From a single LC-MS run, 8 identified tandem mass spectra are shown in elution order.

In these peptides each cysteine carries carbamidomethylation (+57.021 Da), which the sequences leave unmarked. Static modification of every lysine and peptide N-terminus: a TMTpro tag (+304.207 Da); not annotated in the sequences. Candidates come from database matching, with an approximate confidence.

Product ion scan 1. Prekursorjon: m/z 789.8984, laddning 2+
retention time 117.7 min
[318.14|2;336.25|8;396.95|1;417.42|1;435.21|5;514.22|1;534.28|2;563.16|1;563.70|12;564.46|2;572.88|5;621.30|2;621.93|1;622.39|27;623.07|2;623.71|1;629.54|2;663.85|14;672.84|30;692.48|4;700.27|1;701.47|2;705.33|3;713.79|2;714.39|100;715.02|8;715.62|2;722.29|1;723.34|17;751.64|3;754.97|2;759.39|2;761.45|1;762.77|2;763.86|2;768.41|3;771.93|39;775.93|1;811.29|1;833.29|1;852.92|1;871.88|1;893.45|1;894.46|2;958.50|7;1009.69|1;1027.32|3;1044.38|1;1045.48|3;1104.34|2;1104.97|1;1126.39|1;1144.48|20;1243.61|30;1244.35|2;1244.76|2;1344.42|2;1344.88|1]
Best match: TEEFFSVVTTD (prob. 99%)
Ions assigned:
[318.14|2 <unknown>;336.25|8 <y3>;396.95|1 <unknown>;417.42|1 <unknown>;435.21|5 <y4>;514.22|1 <unknown>;534.28|2 <y5>;563.16|1 <unknown>;563.70|12 <unknown>;564.46|2 <unknown>;572.88|5 <unknown>;621.30|2 <unknown>;621.93|1 <unknown>;622.39|27 <unknown>;623.07|2 <unknown>;623.71|1 <unknown>;629.54|2 <unknown>;663.85|14 <unknown>;672.84|30 <unknown>;692.48|4 <unknown>;700.27|1 <unknown>;701.47|2 <unknown>;705.33|3 <unknown>;713.79|2 <unknown>;714.39|100 <unknown>;715.02|8 <unknown>;715.62|2 <unknown>;722.29|1 <unknown>;723.34|17 <unknown>;751.64|3 <unknown>;754.97|2 <unknown>;759.39|2 <unknown>;761.45|1 <unknown>;762.77|2 <unknown>;763.86|2 <unknown>;768.41|3 <y7>;771.93|39 <unknown>;775.93|1 <unknown>;811.29|1 <unknown>;833.29|1 <unknown>;852.92|1 <unknown>;871.88|1 <unknown>;893.45|1 <unknown>;894.46|2 <unknown>;958.50|7 <b5>;1009.69|1 <unknown>;1027.32|3 <unknown>;1044.38|1 <unknown>;1045.48|3 <b6>;1104.34|2 <unknown>;1104.97|1 <unknown>;1126.39|1 <unknown>;1144.48|20 <b7>;1243.61|30 <b8>;1244.35|2 <unknown>;1244.76|2 <unknown>;1344.42|2 <unknown>;1344.88|1 <unknown>]

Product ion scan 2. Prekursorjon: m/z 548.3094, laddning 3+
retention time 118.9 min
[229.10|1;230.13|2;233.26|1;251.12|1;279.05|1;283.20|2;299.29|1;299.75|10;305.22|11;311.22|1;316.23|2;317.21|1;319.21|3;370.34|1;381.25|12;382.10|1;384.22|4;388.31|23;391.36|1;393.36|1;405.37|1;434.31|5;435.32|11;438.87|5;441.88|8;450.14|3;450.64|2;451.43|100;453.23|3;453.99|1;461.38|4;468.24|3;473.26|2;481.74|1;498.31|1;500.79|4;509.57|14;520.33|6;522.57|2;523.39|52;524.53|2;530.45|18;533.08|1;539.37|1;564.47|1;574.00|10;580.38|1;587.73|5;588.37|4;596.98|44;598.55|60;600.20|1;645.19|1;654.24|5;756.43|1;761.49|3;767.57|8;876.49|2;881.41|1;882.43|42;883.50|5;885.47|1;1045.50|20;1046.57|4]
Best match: YWLDYFK (prob. 99%)
Ions assigned:
[229.10|1 <unknown>;230.13|2 <unknown>;233.26|1 <unknown>;251.12|1 <unknown>;279.05|1 <unknown>;283.20|2 <unknown>;299.29|1 <unknown>;299.75|10 <y2^2>;305.22|11 <unknown>;311.22|1 <unknown>;316.23|2 <unknown>;317.21|1 <unknown>;319.21|3 <unknown>;370.34|1 <unknown>;381.25|12 <y3^2>;382.10|1 <unknown>;384.22|4 <unknown>;388.31|23 <unknown>;391.36|1 <unknown>;393.36|1 <unknown>;405.37|1 <unknown>;434.31|5 <y1-17>;435.32|11 <unknown>;438.87|5 <y4^2>;441.88|8 <b4^2>;450.14|3 <unknown>;450.64|2 <unknown>;451.43|100 <y1>;453.23|3 <unknown>;453.99|1 <unknown>;461.38|4 <unknown>;468.24|3 <b1>;473.26|2 <unknown>;481.74|1 <unknown>;498.31|1 <unknown>;500.79|4 <unknown>;509.57|14 <unknown>;520.33|6 <unknown>;522.57|2 <unknown>;523.39|52 <b5^2>;524.53|2 <unknown>;530.45|18 <unknown>;533.08|1 <unknown>;539.37|1 <unknown>;564.47|1 <unknown>;574.00|10 <unknown>;580.38|1 <unknown>;587.73|5 <unknown>;588.37|4 <unknown>;596.98|44 <b6^2>;598.55|60 <y2>;600.20|1 <unknown>;645.19|1 <unknown>;654.24|5 <b2>;756.43|1 <unknown>;761.49|3 <y3>;767.57|8 <b3>;876.49|2 <y4>;881.41|1 <unknown>;882.43|42 <b4>;883.50|5 <b4 isotope>;885.47|1 <unknown>;1045.50|20 <b5>;1046.57|4 <b5 isotope>]

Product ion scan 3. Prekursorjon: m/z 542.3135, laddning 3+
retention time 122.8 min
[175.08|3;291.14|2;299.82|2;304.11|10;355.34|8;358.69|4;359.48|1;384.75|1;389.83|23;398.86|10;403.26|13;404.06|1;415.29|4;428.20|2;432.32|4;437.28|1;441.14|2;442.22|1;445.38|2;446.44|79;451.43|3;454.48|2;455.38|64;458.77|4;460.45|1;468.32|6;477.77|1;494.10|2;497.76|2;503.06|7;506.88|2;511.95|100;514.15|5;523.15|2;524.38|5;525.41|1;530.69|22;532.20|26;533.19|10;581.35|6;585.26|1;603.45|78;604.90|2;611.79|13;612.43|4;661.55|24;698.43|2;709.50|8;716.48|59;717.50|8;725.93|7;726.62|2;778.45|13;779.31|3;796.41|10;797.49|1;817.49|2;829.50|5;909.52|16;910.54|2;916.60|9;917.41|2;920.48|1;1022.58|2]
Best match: YLQSLLAEVER (prob. 99%)
Ions assigned:
[175.08|3 <y1>;291.14|2 <unknown>;299.82|2 <unknown>;304.11|10 <y2>;355.34|8 <unknown>;358.69|4 <y6^2>;359.48|1 <unknown>;384.75|1 <unknown>;389.83|23 <unknown>;398.86|10 <b4^2>;403.26|13 <y3>;404.06|1 <y3 isotope>;415.29|4 <y7^2>;428.20|2 <unknown>;432.32|4 <unknown>;437.28|1 <unknown>;441.14|2 <unknown>;442.22|1 <unknown>;445.38|2 <unknown>;446.44|79 <b5-18^2>;451.43|3 <unknown>;454.48|2 <unknown>;455.38|64 <b5^2>;458.77|4 <y8^2>;460.45|1 <unknown>;468.32|6 <b1>;477.77|1 <unknown>;494.10|2 <unknown>;497.76|2 <unknown>;503.06|7 <b6-18^2>;506.88|2 <unknown>;511.95|100 <b6^2>;514.15|5 <unknown>;523.15|2 <unknown>;524.38|5 <unknown>;525.41|1 <unknown>;530.69|22 <unknown>;532.20|26 <y4>;533.19|10 <y4 isotope>;581.35|6 <b2>;585.26|1 <unknown>;603.45|78 <y5>;604.90|2 <unknown>;611.79|13 <b8^2>;612.43|4 <unknown>;661.55|24 <b9^2>;698.43|2 <unknown>;709.50|8 <b3>;716.48|59 <y6>;717.50|8 <y6 isotope>;725.93|7 <b10^2>;726.62|2 <unknown>;778.45|13 <b4-18>;779.31|3 <b4-18 isotope>;796.41|10 <b4>;797.49|1 <b4 isotope>;817.49|2 <unknown>;829.50|5 <y7>;909.52|16 <b5>;910.54|2 <b5 isotope>;916.60|9 <y8>;917.41|2 <y8 isotope>;920.48|1 <unknown>;1022.58|2 <unknown>]

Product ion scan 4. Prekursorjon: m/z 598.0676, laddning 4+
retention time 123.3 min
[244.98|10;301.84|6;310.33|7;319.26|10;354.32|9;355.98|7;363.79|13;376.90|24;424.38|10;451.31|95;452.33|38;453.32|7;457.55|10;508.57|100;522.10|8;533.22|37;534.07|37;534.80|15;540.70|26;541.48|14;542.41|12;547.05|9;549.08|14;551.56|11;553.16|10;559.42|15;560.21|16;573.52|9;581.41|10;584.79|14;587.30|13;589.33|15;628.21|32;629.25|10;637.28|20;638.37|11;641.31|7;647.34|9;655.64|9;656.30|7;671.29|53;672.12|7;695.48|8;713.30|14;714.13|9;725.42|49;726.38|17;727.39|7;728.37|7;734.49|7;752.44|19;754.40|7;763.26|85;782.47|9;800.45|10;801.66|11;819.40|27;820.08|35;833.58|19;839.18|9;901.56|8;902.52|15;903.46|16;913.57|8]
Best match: FVSSPEEVMDVIDEGK (prob. 99%)
Ions assigned:
[244.98|10 <unknown>;301.84|6 <unknown>;310.33|7 <unknown>;319.26|10 <y3^2>;354.32|9 <unknown>;355.98|7 <unknown>;363.79|13 <unknown>;376.90|24 <y4^2>;424.38|10 <unknown>;451.31|95 <y1>;452.33|38 <unknown>;453.32|7 <unknown>;457.55|10 <unknown>;508.57|100 <unknown>;522.10|8 <unknown>;533.22|37 <unknown>;534.07|37 <unknown>;534.80|15 <unknown>;540.70|26 <unknown>;541.48|14 <unknown>;542.41|12 <unknown>;547.05|9 <unknown>;549.08|14 <unknown>;551.56|11 <unknown>;553.16|10 <unknown>;559.42|15 <unknown>;560.21|16 <unknown>;573.52|9 <unknown>;581.41|10 <b8-18^2>;584.79|14 <unknown>;587.30|13 <unknown>;589.33|15 <unknown>;628.21|32 <unknown>;629.25|10 <unknown>;637.28|20 <y3>;638.37|11 <unknown>;641.31|7 <unknown>;647.34|9 <unknown>;655.64|9 <unknown>;656.30|7 <b9^2>;671.29|53 <unknown>;672.12|7 <unknown>;695.48|8 <unknown>;713.30|14 <b10^2>;714.13|9 <unknown>;725.42|49 <b4>;726.38|17 <b4 isotope>;727.39|7 <unknown>;728.37|7 <unknown>;734.49|7 <y4-18>;752.44|19 <y4>;754.40|7 <unknown>;763.26|85 <b11^2>;782.47|9 <unknown>;800.45|10 <unknown>;801.66|11 <unknown>;819.40|27 <b12^2>;820.08|35 <unknown>;833.58|19 <unknown>;839.18|9 <unknown>;901.56|8 <unknown>;902.52|15 <unknown>;903.46|16 <unknown>;913.57|8 <unknown>]

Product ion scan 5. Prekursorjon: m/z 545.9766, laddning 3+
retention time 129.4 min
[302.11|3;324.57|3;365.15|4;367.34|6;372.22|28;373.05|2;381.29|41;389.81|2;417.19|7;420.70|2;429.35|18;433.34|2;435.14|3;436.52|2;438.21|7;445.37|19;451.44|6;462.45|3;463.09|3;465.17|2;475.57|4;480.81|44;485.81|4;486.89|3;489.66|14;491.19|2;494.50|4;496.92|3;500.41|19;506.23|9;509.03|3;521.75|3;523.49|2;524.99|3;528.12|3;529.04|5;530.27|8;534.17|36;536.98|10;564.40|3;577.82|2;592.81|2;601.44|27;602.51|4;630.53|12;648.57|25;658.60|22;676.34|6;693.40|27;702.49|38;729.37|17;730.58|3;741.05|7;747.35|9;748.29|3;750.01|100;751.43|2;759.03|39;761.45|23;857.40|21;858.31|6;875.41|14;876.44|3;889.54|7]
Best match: LETIQAQLDSLT (prob. 90%)
Ions assigned:
[302.11|3 <y3-18>;324.57|3 <unknown>;365.15|4 <unknown>;367.34|6 <unknown>;372.22|28 <unknown>;373.05|2 <unknown>;381.29|41 <b4^2>;389.81|2 <unknown>;417.19|7 <y4-18>;420.70|2 <unknown>;429.35|18 <unknown>;433.34|2 <unknown>;435.14|3 <y4>;436.52|2 <unknown>;438.21|7 <unknown>;445.37|19 <b5^2>;451.44|6 <unknown>;462.45|3 <unknown>;463.09|3 <unknown>;465.17|2 <unknown>;475.57|4 <unknown>;480.81|44 <b6^2>;485.81|4 <unknown>;486.89|3 <unknown>;489.66|14 <unknown>;491.19|2 <unknown>;494.50|4 <unknown>;496.92|3 <unknown>;500.41|19 <unknown>;506.23|9 <unknown>;509.03|3 <unknown>;521.75|3 <unknown>;523.49|2 <unknown>;524.99|3 <unknown>;528.12|3 <unknown>;529.04|5 <unknown>;530.27|8 <unknown>;534.17|36 <unknown>;536.98|10 <unknown>;564.40|3 <unknown>;577.82|2 <unknown>;592.81|2 <unknown>;601.44|27 <b8^2>;602.51|4 <unknown>;630.53|12 <unknown>;648.57|25 <b3>;658.60|22 <unknown>;676.34|6 <y6>;693.40|27 <b10-18^2>;702.49|38 <b10^2>;729.37|17 <y7-18>;730.58|3 <unknown>;741.05|7 <unknown>;747.35|9 <y7>;748.29|3 <y7 isotope>;750.01|100 <b11-18^2>;751.43|2 <unknown>;759.03|39 <b11^2>;761.45|23 <b4>;857.40|21 <y8-18>;858.31|6 <y8-18 isotope>;875.41|14 <y8>;876.44|3 <y8 isotope>;889.54|7 <b5>]

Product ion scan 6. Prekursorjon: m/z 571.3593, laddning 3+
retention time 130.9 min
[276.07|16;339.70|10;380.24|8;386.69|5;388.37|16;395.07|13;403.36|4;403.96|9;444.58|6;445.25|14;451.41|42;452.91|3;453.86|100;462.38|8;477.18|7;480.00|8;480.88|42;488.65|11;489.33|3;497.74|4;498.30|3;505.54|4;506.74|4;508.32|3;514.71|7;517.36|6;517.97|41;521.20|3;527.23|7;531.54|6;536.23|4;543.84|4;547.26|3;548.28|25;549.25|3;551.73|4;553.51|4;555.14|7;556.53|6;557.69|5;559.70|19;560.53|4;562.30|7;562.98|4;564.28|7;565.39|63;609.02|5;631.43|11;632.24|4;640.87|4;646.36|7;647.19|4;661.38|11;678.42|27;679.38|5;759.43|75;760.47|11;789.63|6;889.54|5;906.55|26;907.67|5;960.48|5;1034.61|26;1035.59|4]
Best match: ILDLFQLNK (prob. 99%)
Ions assigned:
[276.07|16 <unknown>;339.70|10 <y3^2>;380.24|8 <b4^2>;386.69|5 <unknown>;388.37|16 <unknown>;395.07|13 <unknown>;403.36|4 <unknown>;403.96|9 <y4^2>;444.58|6 <unknown>;445.25|14 <b5-18^2 or b5-17^2>;451.41|42 <y1>;452.91|3 <unknown>;453.86|100 <b5^2>;462.38|8 <unknown>;477.18|7 <unknown>;480.00|8 <unknown>;480.88|42 <unknown>;488.65|11 <unknown>;489.33|3 <unknown>;497.74|4 <unknown>;498.30|3 <unknown>;505.54|4 <unknown>;506.74|4 <unknown>;508.32|3 <unknown>;514.71|7 <unknown>;517.36|6 <unknown>;517.97|41 <b6^2>;521.20|3 <unknown>;527.23|7 <unknown>;531.54|6 <unknown>;536.23|4 <unknown>;543.84|4 <unknown>;547.26|3 <unknown>;548.28|25 <y2-17>;549.25|3 <y2-17 isotope>;551.73|4 <unknown>;553.51|4 <unknown>;555.14|7 <unknown>;556.53|6 <unknown>;557.69|5 <unknown>;559.70|19 <unknown>;560.53|4 <unknown>;562.30|7 <unknown>;562.98|4 <unknown>;564.28|7 <unknown>;565.39|63 <y2>;609.02|5 <unknown>;631.43|11 <b8^2>;632.24|4 <unknown>;640.87|4 <unknown>;646.36|7 <b3>;647.19|4 <b3 isotope>;661.38|11 <y3-17>;678.42|27 <y3>;679.38|5 <y3 isotope>;759.43|75 <b4>;760.47|11 <b4 isotope>;789.63|6 <unknown>;889.54|5 <unknown>;906.55|26 <b5>;907.67|5 <b5 isotope>;960.48|5 <unknown>;1034.61|26 <b6>;1035.59|4 <b6 isotope>]

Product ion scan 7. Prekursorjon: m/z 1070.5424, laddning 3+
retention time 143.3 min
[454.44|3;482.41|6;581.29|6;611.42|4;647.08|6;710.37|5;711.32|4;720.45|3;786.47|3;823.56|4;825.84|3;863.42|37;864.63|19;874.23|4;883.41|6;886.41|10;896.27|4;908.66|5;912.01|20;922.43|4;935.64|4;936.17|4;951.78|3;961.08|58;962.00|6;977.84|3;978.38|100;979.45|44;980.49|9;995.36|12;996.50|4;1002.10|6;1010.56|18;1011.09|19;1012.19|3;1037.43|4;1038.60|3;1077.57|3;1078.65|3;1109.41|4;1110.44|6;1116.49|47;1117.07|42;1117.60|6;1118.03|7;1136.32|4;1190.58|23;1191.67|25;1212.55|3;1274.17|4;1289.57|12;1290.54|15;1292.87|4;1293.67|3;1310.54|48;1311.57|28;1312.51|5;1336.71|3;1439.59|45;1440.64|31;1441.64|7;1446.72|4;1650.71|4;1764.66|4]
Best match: DFVDDVDTVEPIDGVVLVDPEYLEGR (prob. 90%)
Ions assigned:
[454.44|3 <unknown>;482.41|6 <unknown>;581.29|6 <unknown>;611.42|4 <unknown>;647.08|6 <unknown>;710.37|5 <unknown>;711.32|4 <unknown>;720.45|3 <unknown>;786.47|3 <unknown>;823.56|4 <unknown>;825.84|3 <unknown>;863.42|37 <y7>;864.63|19 <unknown>;874.23|4 <unknown>;883.41|6 <unknown>;886.41|10 <y16^2>;896.27|4 <b5>;908.66|5 <unknown>;912.01|20 <unknown>;922.43|4 <unknown>;935.64|4 <unknown>;936.17|4 <unknown>;951.78|3 <unknown>;961.08|58 <b15^2>;962.00|6 <unknown>;977.84|3 <unknown>;978.38|100 <y8>;979.45|44 <y8 isotope>;980.49|9 <unknown>;995.36|12 <b6>;996.50|4 <b6 isotope>;1002.10|6 <unknown>;1010.56|18 <b16^2>;1011.09|19 <unknown>;1012.19|3 <unknown>;1037.43|4 <unknown>;1038.60|3 <unknown>;1077.57|3 <y9>;1078.65|3 <unknown>;1109.41|4 <unknown>;1110.44|6 <b7>;1116.49|47 <b18^2>;1117.07|42 <unknown>;1117.60|6 <unknown>;1118.03|7 <unknown>;1136.32|4 <unknown>;1190.58|23 <y10>;1191.67|25 <unknown>;1212.55|3 <unknown>;1274.17|4 <unknown>;1289.57|12 <y11>;1290.54|15 <unknown>;1292.87|4 <unknown>;1293.67|3 <unknown>;1310.54|48 <b9>;1311.57|28 <b9 isotope>;1312.51|5 <unknown>;1336.71|3 <unknown>;1439.59|45 <b10>;1440.64|31 <b10 isotope>;1441.64|7 <unknown>;1446.72|4 <unknown>;1650.71|4 <unknown>;1764.66|4 <b13>]

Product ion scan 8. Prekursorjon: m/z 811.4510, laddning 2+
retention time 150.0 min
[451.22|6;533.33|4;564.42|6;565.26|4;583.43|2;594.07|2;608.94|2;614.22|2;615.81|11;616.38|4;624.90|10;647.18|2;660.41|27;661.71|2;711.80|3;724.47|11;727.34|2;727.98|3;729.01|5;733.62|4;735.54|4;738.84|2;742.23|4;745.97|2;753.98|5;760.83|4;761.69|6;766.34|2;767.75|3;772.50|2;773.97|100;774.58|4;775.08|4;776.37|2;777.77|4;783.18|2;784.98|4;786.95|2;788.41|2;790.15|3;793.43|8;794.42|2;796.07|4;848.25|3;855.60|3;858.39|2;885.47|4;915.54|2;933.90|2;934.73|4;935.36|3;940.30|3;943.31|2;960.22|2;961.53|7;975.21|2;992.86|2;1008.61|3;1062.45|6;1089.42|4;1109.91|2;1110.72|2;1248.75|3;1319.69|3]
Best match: DIPAFLTWAQVG (prob. 90%)
Ions assigned:
[451.22|6 <unknown>;533.33|4 <b2>;564.42|6 <unknown>;565.26|4 <unknown>;583.43|2 <unknown>;594.07|2 <unknown>;608.94|2 <unknown>;614.22|2 <unknown>;615.81|11 <unknown>;616.38|4 <unknown>;624.90|10 <unknown>;647.18|2 <unknown>;660.41|27 <unknown>;661.71|2 <unknown>;711.80|3 <unknown>;724.47|11 <unknown>;727.34|2 <unknown>;727.98|3 <unknown>;729.01|5 <unknown>;733.62|4 <unknown>;735.54|4 <unknown>;738.84|2 <unknown>;742.23|4 <unknown>;745.97|2 <unknown>;753.98|5 <unknown>;760.83|4 <unknown>;761.69|6 <unknown>;766.34|2 <unknown>;767.75|3 <unknown>;772.50|2 <unknown>;773.97|100 <y7>;774.58|4 <unknown>;775.08|4 <unknown>;776.37|2 <unknown>;777.77|4 <unknown>;783.18|2 <unknown>;784.98|4 <unknown>;786.95|2 <unknown>;788.41|2 <unknown>;790.15|3 <unknown>;793.43|8 <unknown>;794.42|2 <unknown>;796.07|4 <unknown>;848.25|3 <b5>;855.60|3 <unknown>;858.39|2 <unknown>;885.47|4 <unknown>;915.54|2 <unknown>;933.90|2 <unknown>;934.73|4 <unknown>;935.36|3 <unknown>;940.30|3 <unknown>;943.31|2 <unknown>;960.22|2 <unknown>;961.53|7 <b6>;975.21|2 <unknown>;992.86|2 <unknown>;1008.61|3 <unknown>;1062.45|6 <b7>;1089.42|4 <y10>;1109.91|2 <unknown>;1110.72|2 <unknown>;1248.75|3 <b8>;1319.69|3 <b9>]

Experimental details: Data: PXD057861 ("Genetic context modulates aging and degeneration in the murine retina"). Organism(s): Mus musculus. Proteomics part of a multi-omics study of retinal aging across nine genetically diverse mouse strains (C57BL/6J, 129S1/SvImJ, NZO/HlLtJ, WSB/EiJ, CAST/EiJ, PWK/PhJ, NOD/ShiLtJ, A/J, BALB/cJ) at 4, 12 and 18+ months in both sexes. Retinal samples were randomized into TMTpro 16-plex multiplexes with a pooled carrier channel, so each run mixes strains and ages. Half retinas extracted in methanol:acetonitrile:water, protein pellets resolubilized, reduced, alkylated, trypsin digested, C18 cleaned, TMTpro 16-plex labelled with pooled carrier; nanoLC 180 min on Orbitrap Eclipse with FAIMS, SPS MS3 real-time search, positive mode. Sample conditions: material: retina; mixed conditions: nine mouse strains at 4, 12 and 18 months, both sexes, plus pooled carrier channel. Cleaved with trypsin. The mass spectrometer used was Orbitrap Eclipse, with CID as the fragmentation method. Fragments were measured at unit resolution, so match them within 0.5 m/z.